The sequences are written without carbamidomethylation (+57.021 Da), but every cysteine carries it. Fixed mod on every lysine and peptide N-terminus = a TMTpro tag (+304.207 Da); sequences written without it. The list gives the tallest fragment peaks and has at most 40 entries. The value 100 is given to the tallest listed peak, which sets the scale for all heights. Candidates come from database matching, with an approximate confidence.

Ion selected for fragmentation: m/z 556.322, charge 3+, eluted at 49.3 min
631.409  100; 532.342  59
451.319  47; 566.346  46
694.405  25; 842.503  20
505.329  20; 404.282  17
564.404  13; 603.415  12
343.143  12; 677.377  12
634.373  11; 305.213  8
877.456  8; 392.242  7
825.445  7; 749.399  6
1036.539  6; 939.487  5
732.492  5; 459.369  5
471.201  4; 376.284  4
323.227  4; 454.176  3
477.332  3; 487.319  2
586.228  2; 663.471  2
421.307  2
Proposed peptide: VQVPNMQDK
Confidence in the match: 0.99
Monoisotopic mass: 1665.9369 Da | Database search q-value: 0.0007 | Precursor neutral mass: 1665.944 Da | Order taken from the database: none
Interpreted peaks:
mz,ion
451.32,y1+
566.35,y2+
694.41,y3+
825.45,y4+
939.49,y5+
1036.54,y6+
404.28,b1+
532.34,b2+
631.41,b3+
842.50,b5+
677.38,y3-NH3+
376.28,a1+
603.42,a3+
343.14,int PNM
471.20,int PNMQ
586.23,int PNMQD
305.21,whole tag

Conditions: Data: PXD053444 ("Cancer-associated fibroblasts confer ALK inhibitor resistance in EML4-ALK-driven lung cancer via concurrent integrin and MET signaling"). The material is from Homo sapiens. Conditions of this sample: run type: fraction series; extract: whole proteome (no phospho-enrichment); tmt channels: vehicle (DMSO) or ALK inhibitor (AL1), monoculture or coculture with fibroblasts, 4 replicates each; fraction: 17. Enzymatic digestion was performed using trypsin. The peptides were measured on Q Exactive.